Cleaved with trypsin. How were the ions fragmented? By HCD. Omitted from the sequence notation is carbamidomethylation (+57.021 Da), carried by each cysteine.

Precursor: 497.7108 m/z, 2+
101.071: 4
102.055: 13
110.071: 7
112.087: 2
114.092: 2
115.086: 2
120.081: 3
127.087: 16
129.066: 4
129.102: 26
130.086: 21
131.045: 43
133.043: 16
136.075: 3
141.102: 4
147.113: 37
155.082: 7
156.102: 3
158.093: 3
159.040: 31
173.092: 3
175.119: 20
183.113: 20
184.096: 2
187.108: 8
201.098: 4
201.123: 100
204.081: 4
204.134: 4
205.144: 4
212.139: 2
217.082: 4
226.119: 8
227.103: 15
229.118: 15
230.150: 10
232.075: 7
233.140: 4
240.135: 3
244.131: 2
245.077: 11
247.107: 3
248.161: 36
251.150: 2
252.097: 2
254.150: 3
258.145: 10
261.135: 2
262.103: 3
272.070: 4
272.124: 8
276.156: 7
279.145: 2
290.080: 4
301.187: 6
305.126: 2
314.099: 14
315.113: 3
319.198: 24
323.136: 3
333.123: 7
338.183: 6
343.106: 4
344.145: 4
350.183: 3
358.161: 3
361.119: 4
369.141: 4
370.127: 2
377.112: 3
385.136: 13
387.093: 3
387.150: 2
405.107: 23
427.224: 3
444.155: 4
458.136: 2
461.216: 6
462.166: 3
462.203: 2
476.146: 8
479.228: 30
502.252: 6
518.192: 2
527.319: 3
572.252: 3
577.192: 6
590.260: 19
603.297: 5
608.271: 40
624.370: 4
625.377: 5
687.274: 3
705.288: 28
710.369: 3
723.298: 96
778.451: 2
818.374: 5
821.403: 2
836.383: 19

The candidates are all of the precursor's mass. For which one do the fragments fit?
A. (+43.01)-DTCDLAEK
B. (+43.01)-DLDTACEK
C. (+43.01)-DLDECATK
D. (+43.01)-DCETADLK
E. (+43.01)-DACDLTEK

It's C: (+43.01)-DLDECATK. Tally of matched b and y ions: 4 for A, 8 for B, 10 for C, 3 for D and 4 for E.

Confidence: near certain
Peak identities: y1 = 147.113; y2 = 248.161; y3 = 319.198; y4 = 479.228; y5 = 608.271; y6 = 723.298; y7 = 836.383; b1 = 159.040; b2 = 272.124; b3 = 387.150; y1-H2O = 129.102; y1-NH3 = 130.086; y2-H2O = 230.150; y3-H2O = 301.187; y4-H2O = 461.216; y4-NH3 = 462.203; y5-H2O = 590.260; y6-H2O = 705.288; y7-H2O = 818.374; b3-H2O = 369.141; a1 = 131.045; a2 = 244.131; int(AT-H2O) = 155.082; int(AT) = 173.092; int(LD-CO) = 201.123; int(CA-CO) = 204.081; int(DE-CO) = 217.082; int(LD) = 229.118; int(CA) = 232.075; int(DE) = 245.077; int(EC-H2O) = 272.070; int(EC) = 290.080; int(CAT-H2O) = 315.113; int(CAT) = 333.123; int(ECA-H2O) = 343.106; int(LDE) = 358.161; int(ECA) = 361.119; int(DEC) = 405.107; int(ECAT) = 462.166; int(DECA) = 476.146; int(LDEC) = 518.192; imm(E) = 102.055; imm(C(cam)) = 133.043